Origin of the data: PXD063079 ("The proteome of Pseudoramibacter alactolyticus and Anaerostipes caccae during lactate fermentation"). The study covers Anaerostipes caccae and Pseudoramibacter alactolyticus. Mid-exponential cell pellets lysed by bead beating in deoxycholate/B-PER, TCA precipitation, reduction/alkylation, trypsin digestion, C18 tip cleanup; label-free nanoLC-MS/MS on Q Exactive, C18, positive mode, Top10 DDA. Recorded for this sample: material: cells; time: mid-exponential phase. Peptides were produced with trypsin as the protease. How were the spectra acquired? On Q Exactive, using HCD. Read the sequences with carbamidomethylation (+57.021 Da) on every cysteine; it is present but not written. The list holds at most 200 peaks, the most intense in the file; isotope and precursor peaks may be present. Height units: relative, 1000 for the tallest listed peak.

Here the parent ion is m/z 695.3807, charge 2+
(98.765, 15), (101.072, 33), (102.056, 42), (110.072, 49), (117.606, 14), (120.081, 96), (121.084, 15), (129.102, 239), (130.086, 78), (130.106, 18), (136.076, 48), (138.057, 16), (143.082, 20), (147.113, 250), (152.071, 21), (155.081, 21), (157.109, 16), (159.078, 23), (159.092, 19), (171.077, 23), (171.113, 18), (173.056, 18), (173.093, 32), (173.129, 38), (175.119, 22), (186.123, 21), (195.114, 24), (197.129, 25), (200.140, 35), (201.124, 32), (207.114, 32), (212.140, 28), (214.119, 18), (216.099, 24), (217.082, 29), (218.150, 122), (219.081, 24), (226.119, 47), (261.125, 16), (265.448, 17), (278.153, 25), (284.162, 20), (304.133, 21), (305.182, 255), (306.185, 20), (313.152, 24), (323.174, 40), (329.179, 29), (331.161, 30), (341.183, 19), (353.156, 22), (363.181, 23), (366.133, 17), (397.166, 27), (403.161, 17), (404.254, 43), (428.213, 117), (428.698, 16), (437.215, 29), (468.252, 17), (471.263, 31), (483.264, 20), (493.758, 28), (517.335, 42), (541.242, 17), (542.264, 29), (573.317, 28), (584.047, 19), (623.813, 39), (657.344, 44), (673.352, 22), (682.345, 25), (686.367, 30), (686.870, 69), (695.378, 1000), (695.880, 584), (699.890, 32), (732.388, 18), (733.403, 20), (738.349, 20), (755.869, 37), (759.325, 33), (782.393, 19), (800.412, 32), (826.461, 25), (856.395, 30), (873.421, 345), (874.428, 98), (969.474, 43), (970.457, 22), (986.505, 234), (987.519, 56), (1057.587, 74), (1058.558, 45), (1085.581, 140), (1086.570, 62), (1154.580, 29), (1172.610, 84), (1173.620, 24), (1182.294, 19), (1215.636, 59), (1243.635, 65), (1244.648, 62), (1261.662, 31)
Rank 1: RSQVWTDLVSAK - very high
Modifications: none; Elemental formula: C61H100N18O19; Monoisotopic mass: 1388.7412 Da; Precursor error: +4.1 ppm; Matched intensity: 71%; Bond coverage: 7 of 11; Species: Anaerostipes caccae; Observed mass: 1388.747 Da; Order taken from the database: R1-V4, T6-D7
Fragment matches: y1 = 147.11; y2 = 218.15; y3 = 305.18; y4 = 404.25; y5 = 517.34; y7 = 733.40; b4 = 471.26; b5 = 657.34; b7 = 873.42; b7^2 = 437.22; b8 = 986.51; b8^2 = 493.76; b9 = 1085.58; b10 = 1172.61; b11 = 1243.64; y1-H2O = 129.10; y1-NH3 = 130.09; y2-H2O = 200.14; y2-NH3 = 201.12; y11-H2O = 1215.64; b7-NH3 = 856.40; b7-H2O^2 = 428.21; b7-NH3^2 = 428.70; b8-NH3 = 969.47; p-H2O^2 = 686.37; p-NH3^2 = 686.87; p^2 = 695.38; SA internal = 159.08; SQ internal = 216.10; TD internal = 217.08; WTD internal = 403.16; Imm-Q = 101.07; Imm-W = 159.09; y1-H2O isotope = 130.11; y3 isotope = 306.19; p^2 isotope = 695.88; b7 isotope = 874.43; b10 isotope = 1173.62; b11 isotope = 1244.65